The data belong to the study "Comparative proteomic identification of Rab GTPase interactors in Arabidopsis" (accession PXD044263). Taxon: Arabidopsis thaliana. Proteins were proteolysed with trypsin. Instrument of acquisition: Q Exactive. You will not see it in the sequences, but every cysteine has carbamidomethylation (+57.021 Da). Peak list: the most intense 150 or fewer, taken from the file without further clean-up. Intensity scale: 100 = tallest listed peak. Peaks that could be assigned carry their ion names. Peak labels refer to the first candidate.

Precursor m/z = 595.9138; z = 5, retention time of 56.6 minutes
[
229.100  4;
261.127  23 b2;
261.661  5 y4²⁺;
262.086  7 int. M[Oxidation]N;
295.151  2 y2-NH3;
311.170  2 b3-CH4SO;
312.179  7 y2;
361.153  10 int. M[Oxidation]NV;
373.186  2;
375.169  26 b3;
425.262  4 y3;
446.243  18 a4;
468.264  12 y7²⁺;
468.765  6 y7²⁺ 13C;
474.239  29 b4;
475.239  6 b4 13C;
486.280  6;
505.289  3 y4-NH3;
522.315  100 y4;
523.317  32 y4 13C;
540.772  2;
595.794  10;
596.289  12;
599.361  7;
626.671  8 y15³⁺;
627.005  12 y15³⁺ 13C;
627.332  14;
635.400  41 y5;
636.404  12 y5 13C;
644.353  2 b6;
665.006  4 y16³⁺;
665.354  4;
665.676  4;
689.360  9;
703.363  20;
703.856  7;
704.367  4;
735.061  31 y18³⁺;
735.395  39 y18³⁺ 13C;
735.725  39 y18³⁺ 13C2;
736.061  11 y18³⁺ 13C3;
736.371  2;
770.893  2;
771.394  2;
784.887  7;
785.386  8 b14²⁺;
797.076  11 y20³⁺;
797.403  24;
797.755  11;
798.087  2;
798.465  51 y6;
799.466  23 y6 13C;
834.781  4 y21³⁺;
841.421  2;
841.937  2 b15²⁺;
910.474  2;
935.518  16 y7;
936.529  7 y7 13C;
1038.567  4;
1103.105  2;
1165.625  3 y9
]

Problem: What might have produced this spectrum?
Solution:
* IM[Oxidation]NVLGEPIDERGEIKTEHYLPIHR | firm

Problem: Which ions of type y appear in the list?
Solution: y2, y3, y4, y5, y6, y7, y9, y15, y16, y18, y20 and y21.

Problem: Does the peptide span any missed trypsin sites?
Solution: Cleavage was missed after R12 and K16, for a total of 2.